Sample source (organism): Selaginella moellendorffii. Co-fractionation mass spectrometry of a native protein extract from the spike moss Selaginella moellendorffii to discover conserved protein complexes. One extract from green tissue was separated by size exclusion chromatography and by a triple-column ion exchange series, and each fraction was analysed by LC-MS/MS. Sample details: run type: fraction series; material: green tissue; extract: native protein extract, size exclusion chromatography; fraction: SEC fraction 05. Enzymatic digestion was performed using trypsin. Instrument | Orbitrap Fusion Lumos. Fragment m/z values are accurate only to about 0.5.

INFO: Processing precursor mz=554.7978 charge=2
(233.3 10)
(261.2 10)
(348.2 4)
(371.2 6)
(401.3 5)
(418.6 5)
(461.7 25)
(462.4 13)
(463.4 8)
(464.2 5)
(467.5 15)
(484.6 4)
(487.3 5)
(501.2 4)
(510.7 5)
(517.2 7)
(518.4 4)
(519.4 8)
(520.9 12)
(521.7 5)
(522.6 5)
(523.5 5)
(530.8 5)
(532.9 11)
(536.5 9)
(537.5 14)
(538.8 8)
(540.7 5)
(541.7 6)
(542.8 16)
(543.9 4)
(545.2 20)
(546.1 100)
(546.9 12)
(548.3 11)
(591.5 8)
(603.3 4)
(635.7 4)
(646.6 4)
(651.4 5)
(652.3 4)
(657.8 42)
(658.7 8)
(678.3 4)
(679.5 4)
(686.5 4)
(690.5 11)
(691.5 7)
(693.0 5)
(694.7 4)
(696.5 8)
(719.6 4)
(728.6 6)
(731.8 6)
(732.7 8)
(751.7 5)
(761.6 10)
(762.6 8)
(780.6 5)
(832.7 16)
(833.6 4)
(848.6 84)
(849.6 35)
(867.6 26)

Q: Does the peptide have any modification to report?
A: The answer is no.

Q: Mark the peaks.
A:
591.5  y5
690.5  y6
761.6  y7
848.6  y8
261.2  b2
348.2  b3
401.3  b4-H2O
233.3  a2
546.1  parent-H2O²⁺

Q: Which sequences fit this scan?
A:
  FLSAVDESIK: 0.98

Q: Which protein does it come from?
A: Amidase domain-containing protein (SELMODRAFT_270796, D8REY0), residues 154 to 163; number of other genes with the same peptide: 1.